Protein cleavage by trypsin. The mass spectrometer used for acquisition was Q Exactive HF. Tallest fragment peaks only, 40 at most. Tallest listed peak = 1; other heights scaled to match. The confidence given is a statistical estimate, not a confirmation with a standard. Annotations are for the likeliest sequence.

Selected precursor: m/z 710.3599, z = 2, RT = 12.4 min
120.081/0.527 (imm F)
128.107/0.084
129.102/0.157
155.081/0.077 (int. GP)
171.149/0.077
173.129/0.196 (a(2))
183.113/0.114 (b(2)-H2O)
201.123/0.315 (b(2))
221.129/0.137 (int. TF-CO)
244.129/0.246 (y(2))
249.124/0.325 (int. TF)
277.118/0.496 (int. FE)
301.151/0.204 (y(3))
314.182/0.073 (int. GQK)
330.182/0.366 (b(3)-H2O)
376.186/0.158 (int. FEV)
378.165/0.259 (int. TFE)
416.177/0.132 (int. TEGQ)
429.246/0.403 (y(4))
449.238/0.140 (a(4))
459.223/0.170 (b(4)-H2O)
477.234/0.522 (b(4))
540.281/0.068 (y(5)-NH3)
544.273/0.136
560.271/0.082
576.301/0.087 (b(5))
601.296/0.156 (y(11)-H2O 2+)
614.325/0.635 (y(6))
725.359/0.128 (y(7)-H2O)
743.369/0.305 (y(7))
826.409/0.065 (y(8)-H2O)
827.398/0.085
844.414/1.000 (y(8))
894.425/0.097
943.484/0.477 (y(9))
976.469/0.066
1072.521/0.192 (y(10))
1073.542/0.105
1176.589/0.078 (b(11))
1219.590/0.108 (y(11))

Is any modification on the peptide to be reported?
Negative.

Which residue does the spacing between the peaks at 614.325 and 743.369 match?
The separation is 129.044, consistent with glutamate (E) at residue mass 129.043.

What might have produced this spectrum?
#1 VTFEVTEGQKGPQ - 0.99

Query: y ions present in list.
y2, y3, y4, y6, y7, y8, y9, y10 and y11.